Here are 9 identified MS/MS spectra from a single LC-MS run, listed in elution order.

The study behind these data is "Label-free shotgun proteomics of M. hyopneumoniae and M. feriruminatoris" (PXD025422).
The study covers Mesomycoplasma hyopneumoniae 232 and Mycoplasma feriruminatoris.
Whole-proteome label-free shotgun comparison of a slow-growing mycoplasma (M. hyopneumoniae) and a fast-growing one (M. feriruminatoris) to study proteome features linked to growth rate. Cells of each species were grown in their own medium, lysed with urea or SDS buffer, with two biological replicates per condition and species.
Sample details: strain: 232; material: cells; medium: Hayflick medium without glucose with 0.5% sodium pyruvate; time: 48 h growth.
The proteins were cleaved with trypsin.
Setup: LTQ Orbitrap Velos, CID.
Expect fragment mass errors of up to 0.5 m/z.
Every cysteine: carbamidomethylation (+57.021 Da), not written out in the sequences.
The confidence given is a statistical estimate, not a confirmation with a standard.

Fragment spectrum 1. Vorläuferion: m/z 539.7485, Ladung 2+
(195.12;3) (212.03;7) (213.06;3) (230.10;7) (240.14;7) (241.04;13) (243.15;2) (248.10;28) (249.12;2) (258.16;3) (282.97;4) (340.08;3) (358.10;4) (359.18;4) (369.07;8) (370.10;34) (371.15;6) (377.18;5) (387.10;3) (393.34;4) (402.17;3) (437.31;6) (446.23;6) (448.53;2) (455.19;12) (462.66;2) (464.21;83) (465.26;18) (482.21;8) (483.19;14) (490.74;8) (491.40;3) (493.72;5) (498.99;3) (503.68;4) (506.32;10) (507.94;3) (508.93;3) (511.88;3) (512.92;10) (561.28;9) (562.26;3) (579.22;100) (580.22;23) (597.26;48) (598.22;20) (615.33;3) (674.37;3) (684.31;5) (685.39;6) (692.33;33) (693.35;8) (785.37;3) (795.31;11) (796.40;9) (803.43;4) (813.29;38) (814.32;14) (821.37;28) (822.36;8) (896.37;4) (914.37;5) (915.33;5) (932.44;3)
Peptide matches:
- QEELDSETK: confident
Ion assignments:
* 248.10 = y2
* 377.18 = y3
* 464.21 = y4
* 579.22 = y5
* 692.33 = y6
* 821.37 = y7
* 258.16 = b2
* 387.10 = b3
* 615.33 = b5
* 446.23 = y4-18
* 561.28 = y5-18
* 240.14 = b2-18
* 241.04 = b2-17
* 369.07 = b3-18
* 370.10 = b3-17
* 482.21 = b4-18
* 483.19 = b4-17
* 597.26 = b5-18
* 684.31 = b6-18
* 813.29 = b7-18
* 914.37 = b8-18
* 915.33 = b8-17
* 371.15 = b3-17 M+1
* 465.26 = y4 M+1
* 580.22 = y5 M+1
* 693.35 = y6 M+1
* 822.36 = y7 M+1

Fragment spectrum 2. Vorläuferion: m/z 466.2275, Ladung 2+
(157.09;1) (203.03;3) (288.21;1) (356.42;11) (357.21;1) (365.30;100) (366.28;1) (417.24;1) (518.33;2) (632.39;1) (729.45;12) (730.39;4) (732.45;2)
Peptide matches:
- SDPNTELR: confident
Ion assignments:
* 288.21 = y2
* 417.24 = y3
* 729.45 = y6
* 365.30 = y6^2
* 203.03 = b2
* 157.09 = y1-18
* 356.42 = y6-18^2
* 730.39 = y6 M+1

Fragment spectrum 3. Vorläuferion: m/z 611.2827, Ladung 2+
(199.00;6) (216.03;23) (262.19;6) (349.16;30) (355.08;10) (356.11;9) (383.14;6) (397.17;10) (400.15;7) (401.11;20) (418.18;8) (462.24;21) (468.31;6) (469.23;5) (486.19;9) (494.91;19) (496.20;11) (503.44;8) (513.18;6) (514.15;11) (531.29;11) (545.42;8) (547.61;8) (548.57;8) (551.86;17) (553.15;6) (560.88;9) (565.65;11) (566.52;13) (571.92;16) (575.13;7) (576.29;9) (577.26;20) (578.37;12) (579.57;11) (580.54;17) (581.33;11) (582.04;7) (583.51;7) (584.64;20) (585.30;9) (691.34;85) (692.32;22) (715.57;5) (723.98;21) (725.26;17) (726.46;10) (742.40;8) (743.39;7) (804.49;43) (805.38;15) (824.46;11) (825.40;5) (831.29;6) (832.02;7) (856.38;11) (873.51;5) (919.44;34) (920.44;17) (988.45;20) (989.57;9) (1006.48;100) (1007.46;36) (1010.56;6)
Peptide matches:
- TNSDINDISDK: confident
Ion assignments:
* 262.19 = y2
* 349.16 = y3
* 462.24 = y4
* 577.26 = y5
* 691.34 = y6
* 804.49 = y7
* 919.44 = y8
* 1006.48 = y9
* 560.88 = y10^2
* 216.03 = b2
* 418.18 = b4
* 531.29 = b5
* 873.51 = b8
* 988.45 = y9-18
* 199.00 = b2-17
* 400.15 = b4-18
* 401.11 = b4-17
* 513.18 = b5-18
* 514.15 = b5-17
* 742.40 = b7-18
* 856.38 = b8-17
* 692.32 = y6 M+1
* 805.38 = y7 M+1
* 920.44 = y8 M+1
* 989.57 = y9-18 M+1
* 1007.46 = y9 M+1

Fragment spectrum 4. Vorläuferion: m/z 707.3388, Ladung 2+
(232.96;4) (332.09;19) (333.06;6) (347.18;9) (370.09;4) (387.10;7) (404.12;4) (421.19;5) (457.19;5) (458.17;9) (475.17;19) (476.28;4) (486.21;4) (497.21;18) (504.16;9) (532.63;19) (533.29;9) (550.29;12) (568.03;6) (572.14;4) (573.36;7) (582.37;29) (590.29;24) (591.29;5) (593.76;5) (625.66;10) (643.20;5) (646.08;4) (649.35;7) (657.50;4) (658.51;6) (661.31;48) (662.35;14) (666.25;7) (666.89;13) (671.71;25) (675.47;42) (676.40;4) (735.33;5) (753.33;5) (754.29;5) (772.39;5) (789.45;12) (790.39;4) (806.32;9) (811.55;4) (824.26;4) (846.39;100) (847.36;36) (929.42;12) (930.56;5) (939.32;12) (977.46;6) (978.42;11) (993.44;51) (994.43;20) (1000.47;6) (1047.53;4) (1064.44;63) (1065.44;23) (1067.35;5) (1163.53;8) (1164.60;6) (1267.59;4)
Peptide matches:
- YSVAM[+15.9949]GQADQSLK: confident
Ion assignments:
* 347.18 = y3
* 475.17 = y4
* 590.29 = y5
* 661.31 = y6
* 789.45 = y7
* 846.39 = y8
* 993.44 = y9
* 497.21 = y9^2
* 1064.44 = y10
* 532.63 = y10^2
* 1163.53 = y11
* 582.37 = y11^2
* 625.66 = y12^2
* 421.19 = b4
* 753.33 = b7
* 824.26 = b8
* 939.32 = b9
* 1067.35 = b10
* 1267.59 = b12
* 457.19 = y4-18
* 458.17 = y4-17
* 772.39 = y7-17
* 1047.53 = y10-17
* 232.96 = b2-18
* 332.09 = b3-18
* 550.29 = b5-18
* 735.33 = b7-18
* 806.32 = b8-18
* 476.28 = y4 M+1
* 591.29 = y5 M+1
* 662.35 = y6 M+1
* 790.39 = y7 M+1
* 847.36 = y8 M+1
* 994.43 = y9 M+1
* 1065.44 = y10 M+1
* 1164.60 = y11 M+1

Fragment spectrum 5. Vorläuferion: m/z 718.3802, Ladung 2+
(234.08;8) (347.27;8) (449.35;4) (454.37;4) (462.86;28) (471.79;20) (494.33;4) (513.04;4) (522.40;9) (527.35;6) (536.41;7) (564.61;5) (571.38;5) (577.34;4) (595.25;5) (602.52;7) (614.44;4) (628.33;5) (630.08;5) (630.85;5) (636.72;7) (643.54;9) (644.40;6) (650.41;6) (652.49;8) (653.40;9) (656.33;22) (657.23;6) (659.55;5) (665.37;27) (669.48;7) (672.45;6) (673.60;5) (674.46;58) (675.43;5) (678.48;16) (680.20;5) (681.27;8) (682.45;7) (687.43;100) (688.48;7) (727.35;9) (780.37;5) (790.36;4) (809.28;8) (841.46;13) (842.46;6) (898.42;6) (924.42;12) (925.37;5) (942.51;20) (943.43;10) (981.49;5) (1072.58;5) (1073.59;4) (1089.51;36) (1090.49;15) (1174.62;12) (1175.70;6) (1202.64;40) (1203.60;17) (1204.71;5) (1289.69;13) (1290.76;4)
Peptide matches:
- RIQEEANTFISK: confident
Ion assignments:
* 234.08 = y2
* 347.27 = y3
* 494.33 = y4
* 595.25 = y5
* 780.37 = y7
* 527.35 = b4
* 656.33 = b5
* 727.35 = b6
* 841.46 = b7
* 942.51 = b8
* 471.79 = b8^2
* 1089.51 = b9
* 1202.64 = b10
* 1289.69 = b11
* 577.34 = y5-18
* 924.42 = b8-18
* 462.86 = b8-18^2
* 1072.58 = b9-17
* 628.33 = a5
* 1174.62 = a10
* 657.23 = b5 M+1
* 842.46 = b7 M+1
* 943.43 = b8 M+1
* 1090.49 = b9 M+1
* 1203.60 = b10 M+1
* 1290.76 = b11 M+1

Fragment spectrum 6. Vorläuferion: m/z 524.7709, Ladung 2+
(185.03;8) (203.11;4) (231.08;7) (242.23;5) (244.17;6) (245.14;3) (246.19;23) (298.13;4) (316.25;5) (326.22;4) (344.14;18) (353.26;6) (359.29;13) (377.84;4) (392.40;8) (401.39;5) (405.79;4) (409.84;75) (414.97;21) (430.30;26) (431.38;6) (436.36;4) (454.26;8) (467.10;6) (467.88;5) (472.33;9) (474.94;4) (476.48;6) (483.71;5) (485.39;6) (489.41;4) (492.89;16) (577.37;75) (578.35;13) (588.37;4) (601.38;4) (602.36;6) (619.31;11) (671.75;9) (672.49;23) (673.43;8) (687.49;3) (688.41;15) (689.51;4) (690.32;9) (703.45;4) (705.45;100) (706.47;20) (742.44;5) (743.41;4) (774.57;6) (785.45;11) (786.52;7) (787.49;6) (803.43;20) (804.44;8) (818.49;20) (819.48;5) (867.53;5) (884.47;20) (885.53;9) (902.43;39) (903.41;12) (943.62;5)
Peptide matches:
- DDLQM[+15.9949]ALVK: confident
Ion assignments:
* 246.19 = y2
* 359.29 = y3
* 430.30 = y4
* 577.37 = y5
* 705.45 = y6
* 353.26 = y6^2
* 818.49 = y7
* 409.84 = y7^2
* 231.08 = b2
* 344.14 = b3
* 472.33 = b4
* 619.31 = b5
* 690.32 = b6
* 803.43 = b7
* 902.43 = b8
* 688.41 = y6-17
* 326.22 = b3-18
* 454.26 = b4-18
* 785.45 = b7-18
* 884.47 = b8-18
* 203.11 = a2
* 316.25 = a3
* 431.38 = y4 M+1
* 578.35 = y5 M+1
* 689.51 = y6-17 M+1
* 706.47 = y6 M+1
* 786.52 = b7-18 M+1
* 804.44 = b7 M+1
* 819.48 = y7 M+1
* 885.53 = b8-18 M+1
* 903.41 = b8 M+1

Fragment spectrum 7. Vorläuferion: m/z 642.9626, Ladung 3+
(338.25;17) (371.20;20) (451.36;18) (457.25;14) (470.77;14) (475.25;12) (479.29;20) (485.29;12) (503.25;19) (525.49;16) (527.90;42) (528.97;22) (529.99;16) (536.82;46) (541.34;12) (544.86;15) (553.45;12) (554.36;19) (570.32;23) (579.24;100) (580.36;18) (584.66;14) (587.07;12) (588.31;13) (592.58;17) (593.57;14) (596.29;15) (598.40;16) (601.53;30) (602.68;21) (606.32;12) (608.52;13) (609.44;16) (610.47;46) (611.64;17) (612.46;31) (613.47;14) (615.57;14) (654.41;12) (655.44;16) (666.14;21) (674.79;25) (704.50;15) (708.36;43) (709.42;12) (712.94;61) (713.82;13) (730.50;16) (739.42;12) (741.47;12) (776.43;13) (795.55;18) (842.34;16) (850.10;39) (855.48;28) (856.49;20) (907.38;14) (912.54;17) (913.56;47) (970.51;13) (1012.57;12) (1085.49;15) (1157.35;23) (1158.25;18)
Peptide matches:
- IDHHPNQDDFEQIYR: confident
Ion assignments:
* 338.25 = y2
* 451.36 = y3
* 579.24 = y4
* 708.36 = y5
* 855.48 = y6
* 970.51 = y7
* 1085.49 = y8
* 712.94 = y11^2
* 850.10 = y13^2
* 907.38 = y14^2
* 503.25 = b4
* 842.34 = b7
* 479.29 = b8^2
* 536.82 = b9^2
* 610.47 = b10^2
* 674.79 = b11^2
* 795.55 = b13^2
* 527.90 = b9-18^2
* 580.36 = y4 M+1
* 709.42 = y5 M+1
* 856.49 = y6 M+1

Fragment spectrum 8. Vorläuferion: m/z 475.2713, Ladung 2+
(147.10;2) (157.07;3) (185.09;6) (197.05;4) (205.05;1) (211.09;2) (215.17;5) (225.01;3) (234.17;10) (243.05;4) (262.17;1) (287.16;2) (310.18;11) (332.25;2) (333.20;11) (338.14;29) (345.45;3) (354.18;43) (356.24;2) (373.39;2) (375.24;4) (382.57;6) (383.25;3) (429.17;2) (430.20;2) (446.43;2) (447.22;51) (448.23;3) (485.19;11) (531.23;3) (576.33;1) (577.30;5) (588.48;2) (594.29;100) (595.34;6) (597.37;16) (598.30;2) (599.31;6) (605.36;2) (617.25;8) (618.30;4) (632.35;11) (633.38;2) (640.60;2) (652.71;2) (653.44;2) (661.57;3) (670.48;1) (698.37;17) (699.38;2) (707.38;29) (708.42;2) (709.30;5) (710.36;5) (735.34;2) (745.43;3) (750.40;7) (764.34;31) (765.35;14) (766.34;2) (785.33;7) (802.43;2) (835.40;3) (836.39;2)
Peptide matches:
- EIIFNVSK: confident
Ion assignments:
* 147.10 = y1
* 234.17 = y2
* 333.20 = y3
* 447.22 = y4
* 594.29 = y5
* 707.38 = y6
* 354.18 = y6^2
* 243.05 = b2
* 617.25 = b5
* 430.20 = y4-17
* 577.30 = y5-17
* 802.43 = y7-18
* 225.01 = b2-18
* 338.14 = b3-18
* 485.19 = b4-18
* 599.31 = b5-18
* 698.37 = b6-18
* 785.33 = b7-18
* 448.23 = y4 M+1
* 595.34 = y5 M+1
* 618.30 = b5 M+1
* 708.42 = y6 M+1

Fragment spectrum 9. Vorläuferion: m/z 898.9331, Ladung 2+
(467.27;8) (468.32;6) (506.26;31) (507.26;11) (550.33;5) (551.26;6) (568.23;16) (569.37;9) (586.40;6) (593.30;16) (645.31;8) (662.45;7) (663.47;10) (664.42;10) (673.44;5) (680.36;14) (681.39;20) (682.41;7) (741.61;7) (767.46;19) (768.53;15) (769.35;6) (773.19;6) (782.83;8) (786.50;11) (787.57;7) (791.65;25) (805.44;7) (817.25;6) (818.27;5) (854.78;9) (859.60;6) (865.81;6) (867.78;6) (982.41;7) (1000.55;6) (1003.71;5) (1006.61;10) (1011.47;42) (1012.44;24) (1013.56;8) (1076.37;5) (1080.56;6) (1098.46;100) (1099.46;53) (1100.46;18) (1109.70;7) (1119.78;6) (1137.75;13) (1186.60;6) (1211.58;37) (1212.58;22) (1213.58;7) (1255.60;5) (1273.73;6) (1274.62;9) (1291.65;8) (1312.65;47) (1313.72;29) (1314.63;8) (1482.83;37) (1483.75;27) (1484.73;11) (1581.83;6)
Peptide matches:
- NTVGLTISDESSSPFDK: confident
Ion assignments:
* 506.26 = y4
* 593.30 = y5
* 680.36 = y6
* 767.46 = y7
* 1011.47 = y9
* 1098.46 = y10
* 1211.58 = y11
* 1312.65 = y12
* 1482.83 = y14
* 1581.83 = y15
* 791.65 = y15^2
* 586.40 = b6
* 786.50 = b8
* 1291.65 = b13
* 662.45 = y6-18
* 1080.56 = y10-18
* 467.27 = b5-18
* 568.23 = b6-18
* 681.39 = b7-18
* 1186.60 = b12-18
* 1273.73 = b13-18
* 1274.62 = b13-17
* 507.26 = y4 M+1
* 1012.44 = y9 M+1
* 1099.46 = y10 M+1
* 1212.58 = y11 M+1
* 1313.72 = y12 M+1
* 1483.75 = y14 M+1